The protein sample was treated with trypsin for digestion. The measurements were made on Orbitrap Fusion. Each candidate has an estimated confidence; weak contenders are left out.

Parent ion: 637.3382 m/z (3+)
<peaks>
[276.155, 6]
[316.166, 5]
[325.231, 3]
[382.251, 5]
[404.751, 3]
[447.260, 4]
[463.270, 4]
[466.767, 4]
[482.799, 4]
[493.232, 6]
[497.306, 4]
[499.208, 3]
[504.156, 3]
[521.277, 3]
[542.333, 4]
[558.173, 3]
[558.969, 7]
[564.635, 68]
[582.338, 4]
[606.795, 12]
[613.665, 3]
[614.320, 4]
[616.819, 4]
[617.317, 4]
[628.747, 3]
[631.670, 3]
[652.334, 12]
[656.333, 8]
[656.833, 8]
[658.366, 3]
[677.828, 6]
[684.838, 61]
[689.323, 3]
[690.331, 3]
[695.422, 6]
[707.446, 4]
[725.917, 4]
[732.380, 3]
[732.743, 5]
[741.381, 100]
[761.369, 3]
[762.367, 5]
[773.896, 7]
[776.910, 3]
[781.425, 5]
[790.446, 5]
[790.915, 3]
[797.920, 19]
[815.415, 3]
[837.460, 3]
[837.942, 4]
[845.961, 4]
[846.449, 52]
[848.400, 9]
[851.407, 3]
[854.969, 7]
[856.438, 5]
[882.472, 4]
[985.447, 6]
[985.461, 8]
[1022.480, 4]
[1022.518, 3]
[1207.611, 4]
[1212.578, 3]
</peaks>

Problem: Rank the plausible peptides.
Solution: AFPIIGVGGIHSADDAIEK (confident, 99%)

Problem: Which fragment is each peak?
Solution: y2+ (276.155), y6+ (690.331), y7+ (761.369), y8+ (848.400), y9+ (985.461), y9++ (493.232), y12+ (1212.578), y12++ (606.795), y13++ (656.333), y14++ (684.838), y15++ (741.381), y16++ (797.920), y17++ (846.449), y17+++ (564.635), b3+ (316.166), b5+ (542.333), y15-H2O++ (732.380), y17-H2O++ (837.460), y17-NH3++ (837.942), precursor-NH3+++ (631.670), y13++ isotope (656.833)